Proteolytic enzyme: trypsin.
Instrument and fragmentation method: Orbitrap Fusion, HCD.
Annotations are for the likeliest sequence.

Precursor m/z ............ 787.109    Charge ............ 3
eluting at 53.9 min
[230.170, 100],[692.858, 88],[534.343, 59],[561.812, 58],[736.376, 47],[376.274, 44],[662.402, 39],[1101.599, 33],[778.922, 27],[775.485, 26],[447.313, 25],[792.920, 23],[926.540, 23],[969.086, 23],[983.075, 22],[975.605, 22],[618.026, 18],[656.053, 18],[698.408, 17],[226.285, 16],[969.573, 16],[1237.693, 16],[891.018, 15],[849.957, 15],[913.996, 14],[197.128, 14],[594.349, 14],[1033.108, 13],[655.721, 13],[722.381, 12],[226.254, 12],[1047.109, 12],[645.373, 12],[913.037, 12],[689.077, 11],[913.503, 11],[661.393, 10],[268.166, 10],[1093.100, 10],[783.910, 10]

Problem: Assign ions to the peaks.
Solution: 376.274 is y1 +K[TMT6plex], 447.313 is y2 +A, 534.343 is y3 +S, 662.402 is y4 +Q, 775.485 is y5 +L, 975.605 is y7 +SL, 1237.693 is y9 +FD, 561.812 is b6++, 692.858 is b8++ +FD, 736.376 is b9++ +S, 792.920 is b10++ +L, 645.373 is y4-NH3, 783.910 is b10-H2O++, 230.170 is whole tag

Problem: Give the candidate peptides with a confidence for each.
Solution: [TMT6plex]-FGSK[TMT6plex]EDFDSLLQSAK[TMT6plex]
Probability correct: 99%

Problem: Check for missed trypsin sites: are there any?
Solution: 1 missed, following K4.

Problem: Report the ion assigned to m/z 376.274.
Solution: m/z 376.274 is due to y1, that is, the last residue (K), charge 1+.

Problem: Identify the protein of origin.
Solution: Amino acid transporter heavy chain SLC3A2 (SLC3A2, P08195), residues 284 to 298.